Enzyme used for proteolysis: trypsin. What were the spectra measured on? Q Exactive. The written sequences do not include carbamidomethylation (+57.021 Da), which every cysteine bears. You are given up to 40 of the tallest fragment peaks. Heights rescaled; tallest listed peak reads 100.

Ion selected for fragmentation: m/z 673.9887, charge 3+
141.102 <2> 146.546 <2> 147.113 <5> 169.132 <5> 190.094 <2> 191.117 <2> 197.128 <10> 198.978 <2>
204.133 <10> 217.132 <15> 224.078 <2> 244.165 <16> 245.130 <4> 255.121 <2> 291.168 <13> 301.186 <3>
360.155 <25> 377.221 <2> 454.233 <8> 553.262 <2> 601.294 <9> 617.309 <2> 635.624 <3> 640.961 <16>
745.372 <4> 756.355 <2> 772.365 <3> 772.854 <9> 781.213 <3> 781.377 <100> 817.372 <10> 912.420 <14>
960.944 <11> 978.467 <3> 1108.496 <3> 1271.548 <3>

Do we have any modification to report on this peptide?
No, none to report.

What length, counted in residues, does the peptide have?
17 residues in total.

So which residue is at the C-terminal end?
Lysine, K.

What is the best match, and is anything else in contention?
  VPFDPRDTFQSEFYSGK (99%)

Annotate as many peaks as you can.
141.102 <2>[unassigned] 146.546 <2>[unassigned] 147.113 <5>[y1] 169.132 <5>[a2] 190.094 <2>[unassigned] 191.117 <2>[unassigned] 197.128 <10>[b2] 198.978 <2>[unassigned]
204.133 <10>[y2] 217.132 <15>[int. PF-CO] 224.078 <2>[unassigned] 244.165 <16>[unassigned] 245.130 <4>[int. PF] 255.121 <2>[unassigned] 291.168 <13>[y3] 301.186 <3>[unassigned]
360.155 <25>[int. PFD] 377.221 <2>[unassigned] 454.233 <8>[y4] 553.262 <2>[unassigned] 601.294 <9>[y5] 617.309 <2>[int. PRDTF] 635.624 <3>[unassigned] 640.961 <16>[y16^3+]
745.372 <4>[unassigned] 756.355 <2>[unassigned] 772.365 <3>[y13-H2O^2+] 772.854 <9>[y13-NH3^2+] 781.213 <3>[unassigned] 781.377 <100>[y13^2+] 817.372 <10>[y7] 912.420 <14>[y15^2+]
960.944 <11>[y16^2+] 978.467 <3>[unassigned] 1108.496 <3>[unassigned] 1271.548 <3>[unassigned]